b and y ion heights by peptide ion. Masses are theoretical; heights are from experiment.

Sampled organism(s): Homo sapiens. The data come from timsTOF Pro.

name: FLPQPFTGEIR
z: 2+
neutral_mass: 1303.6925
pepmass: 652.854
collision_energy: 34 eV
peak_list:
  474.267: 44.0  # y4
  575.315: 57.1  # y5
  722.383: 55.4  # y6
  819.436: 100.0  # y7
  888.461: 72.0  # b8
  947.495: 10.3  # y8
  1044.547: 48.6  # y9

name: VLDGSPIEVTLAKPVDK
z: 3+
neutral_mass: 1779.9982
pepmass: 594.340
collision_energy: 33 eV
peak_list:
  458.261: 43.3  # y4
  586.356: 40.5  # y5
  606.864: 63.5  # y11(2+)
  655.390: 100.0  # y12(2+)
  657.393: 42.1  # y6
  811.420: 27.5  # b8
  871.525: 16.3  # y8
  970.593: 14.6  # y9

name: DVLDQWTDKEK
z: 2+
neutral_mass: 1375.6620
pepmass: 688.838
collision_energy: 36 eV
peak_list:
  276.155: 71.7  # y2
  328.187: 45.6  # b3
  404.250: 93.9  # y3
  519.277: 46.7  # y4
  620.325: 96.1  # y5
  806.404: 31.1  # y6
  934.463: 100.0  # y7
  1049.490: 70.0  # y8
  1162.574: 37.8  # y9

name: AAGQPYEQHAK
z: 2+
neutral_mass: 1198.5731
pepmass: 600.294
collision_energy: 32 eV
peak_list:
  328.162: 90.1  # b4
  355.209: 95.1  # y3
  612.310: 45.6  # y5
  775.373: 83.2  # y6
  872.426: 100.0  # y7

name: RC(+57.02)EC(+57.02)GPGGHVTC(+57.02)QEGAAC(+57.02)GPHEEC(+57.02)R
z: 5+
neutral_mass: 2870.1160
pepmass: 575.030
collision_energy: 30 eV
peak_list:
  317.139: 5.9  # b2
  335.150: 39.5  # y2
  365.650: 66.5  # y5(2+)
  442.688: 53.3  # y7(2+)
  506.198: 69.1  # b9(2+)
  555.732: 64.5  # b10(2+)
  593.235: 71.7  # y4
  593.740: 67.8  # y10(2+)
  606.256: 67.1  # b11(2+)
  622.251: 78.3  # y11(2+)
  663.234: 46.7  # b5
  686.772: 48.7  # y12(2+)
  750.801: 100.0  # y13(2+)
  827.346: 61.9  # y6
  884.368: 46.0  # y7